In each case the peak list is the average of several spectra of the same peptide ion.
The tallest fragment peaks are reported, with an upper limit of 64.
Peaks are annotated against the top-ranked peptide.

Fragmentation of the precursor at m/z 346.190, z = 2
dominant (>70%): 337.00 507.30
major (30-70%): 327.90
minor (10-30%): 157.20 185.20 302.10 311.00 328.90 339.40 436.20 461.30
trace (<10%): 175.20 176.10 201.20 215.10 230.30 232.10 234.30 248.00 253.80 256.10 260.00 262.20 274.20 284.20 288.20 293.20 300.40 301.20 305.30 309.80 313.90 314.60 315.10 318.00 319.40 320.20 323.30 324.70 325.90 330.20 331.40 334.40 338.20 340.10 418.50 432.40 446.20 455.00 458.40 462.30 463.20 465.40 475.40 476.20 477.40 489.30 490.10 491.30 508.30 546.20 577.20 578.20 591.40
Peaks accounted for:
- 175.20: y1 +R
- 262.20: y2 +S
- 436.20: y4 +SS
- 507.30: y5 +A
- 578.20: y6 +A
- 185.20: b2 +LA
- 256.10: b3 +A
- 157.20: a2 or y1-H2O
- 337.00: parent-H2O^2+
- 508.30: y5 13C
Possible identities:
1. LAASSSR, probable
Chemical formula: C27H50N10O11 | Cleavages seen: 5 of 6 | Protein match: Probable CAAX prenyl protease 1 (SPAC3H1.05, Q10071) | Residues: 141-147 | Order taken from the database: none

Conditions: The analysed material came from Schizosaccharomyces pombe. Acquired with CID fragmentation. Fragment m/z values are accurate only to about 0.5.